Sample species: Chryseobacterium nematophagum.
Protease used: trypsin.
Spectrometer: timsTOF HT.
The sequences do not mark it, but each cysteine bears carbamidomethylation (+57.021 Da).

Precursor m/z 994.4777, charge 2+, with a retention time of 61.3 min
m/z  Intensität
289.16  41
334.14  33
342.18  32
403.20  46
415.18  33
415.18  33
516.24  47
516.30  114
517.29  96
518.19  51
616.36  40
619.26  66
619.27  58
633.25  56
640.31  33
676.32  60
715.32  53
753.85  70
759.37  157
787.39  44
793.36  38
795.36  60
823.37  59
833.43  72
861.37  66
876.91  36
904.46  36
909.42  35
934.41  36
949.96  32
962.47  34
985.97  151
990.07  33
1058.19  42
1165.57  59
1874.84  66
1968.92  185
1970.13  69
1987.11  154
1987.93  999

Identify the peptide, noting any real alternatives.
IGEDGFGFNFAM(ox)AVLNGGR
Match probability: 99%

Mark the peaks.
y3 289.16, y4 403.20, y5 516.30, y8 833.43, y9 904.46, y11 1165.57, y15(2+) 787.39, y17(2+) 909.42, y18 1874.84, b4 415.18, b6 619.27, b8 823.37, parent-17(2+) 985.97, parent 1987.93, int. LNGG 342.18

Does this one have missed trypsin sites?
No.